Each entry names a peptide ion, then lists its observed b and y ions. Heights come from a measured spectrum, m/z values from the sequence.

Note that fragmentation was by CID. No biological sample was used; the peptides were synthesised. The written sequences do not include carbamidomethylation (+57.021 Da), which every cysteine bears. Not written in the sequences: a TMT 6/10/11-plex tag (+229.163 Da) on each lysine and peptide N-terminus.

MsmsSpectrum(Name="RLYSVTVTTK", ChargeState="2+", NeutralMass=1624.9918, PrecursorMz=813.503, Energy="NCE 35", masses=[376.276, 386.271, 424.763, 477.323, 499.355, 575.345, 578.371, 662.419, 677.440, 749.451, 778.487, 848.519, 877.556, 949.567, 964.588, 1048.635, 1127.651, 1149.683, 1240.735, 1250.731], heights=[826, 522, 87, 565, 43, 87, 1000, 261, 348, 391, 870, 217, 261, 130, 478, 478, 478, 174, 913, 348], ion=["y1", "b1", "b5(2+)", "y2", "b2", "b8(2+)", "y3", "b3", "y4", "b4", "y5", "b5", "y6", "b6", "y7", "b7", "y8", "b8", "y9", "b9"])

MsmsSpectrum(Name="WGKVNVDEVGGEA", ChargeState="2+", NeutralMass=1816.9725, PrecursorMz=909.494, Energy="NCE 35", masses=[416.250, 432.209, 473.271, 561.251, 571.858, 629.371, 673.362, 676.278, 693.893, 701.872, 743.427, 771.938, 775.347, 800.448, 830.529, 864.970, 889.390, 929.597, 988.458, 1043.640, 1142.709, 1257.736, 1386.778, 1402.738, 1485.847], heights=[50, 10, 20, 10, 70, 940, 40, 30, 1000, 20, 480, 450, 30, 370, 150, 830, 50, 60, 10, 50, 60, 80, 50, 50, 20], ion=["b1", "y5", "b2", "y6", "b6(2+)", "b7(2+)", "y11(2+)", "y7", "b8(2+)", "y12(2+)", "b9(2+)", "b10(2+)", "y8", "b11(2+)", "b3", "b12(2+)", "y9", "b4", "y10", "b5", "b6", "b7", "b8", "y12", "b9"])

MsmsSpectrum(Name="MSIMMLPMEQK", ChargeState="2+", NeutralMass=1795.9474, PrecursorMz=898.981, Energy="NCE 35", masses=[361.211, 376.276, 448.243, 487.781, 504.334, 561.327, 633.377, 692.367, 764.417, 823.408, 861.470, 936.492, 974.554, 1105.595, 1164.585, 1236.635, 1293.628, 1349.719, 1421.686, 1436.751], heights=[80, 80, 160, 40, 120, 200, 70, 400, 100, 540, 1000, 510, 260, 190, 20, 190, 50, 40, 20, 80], ion=["b1", "y1", "b2", "y6(2+)", "y2", "b3", "y3", "b4", "y4", "b5", "y5", "b6", "y6", "y7", "b8", "y8", "b9", "y9", "b10", "y10"])

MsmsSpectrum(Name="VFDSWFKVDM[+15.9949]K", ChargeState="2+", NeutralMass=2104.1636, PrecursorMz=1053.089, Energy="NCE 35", masses=[329.239, 376.276, 476.307, 523.311, 547.836, 591.334, 621.370, 638.338, 678.366, 684.889, 734.424, 737.406, 757.926, 791.937, 815.439, 864.445, 865.455, 888.973, 1011.514, 1094.664, 1241.733, 1368.772, 1427.812, 1467.840, 1514.844, 1582.867, 1629.871, 1729.902, 1776.939], heights=[30, 50, 30, 350, 10, 500, 20, 80, 40, 20, 30, 40, 480, 350, 30, 80, 40, 70, 240, 60, 70, 100, 60, 120, 340, 1000, 40, 40, 60], ion=["b1", "y1", "b2", "y2", "y5(2+)", "b3", "y6(2+)", "y3", "b4", "b7(2+)", "b8(2+)", "y4", "y8(2+)", "b9(2+)", "y9(2+)", "b5", "b10(2+)", "y10(2+)", "b6", "y5", "y6", "b7", "y7", "b8", "y8", "b9", "y9", "b10", "y10"])

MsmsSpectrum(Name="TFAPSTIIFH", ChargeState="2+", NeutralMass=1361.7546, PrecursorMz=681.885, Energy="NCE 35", masses=[303.145, 331.218, 359.200, 416.229, 478.286, 516.779, 529.313, 549.323, 630.361, 646.376, 717.393, 733.408, 814.446, 834.456, 885.483, 947.540, 1032.551, 1060.624, 1207.692], heights=[380, 30, 10, 140, 60, 40, 30, 290, 30, 30, 10, 40, 90, 250, 20, 610, 50, 1000, 830], ion=["y2", "b1", "y6(2+)", "y3", "b2", "y9(2+)", "y4", "b3", "y5", "b4", "y6", "b5", "y7", "b6", "y8", "b7", "y9", "b8", "b9"])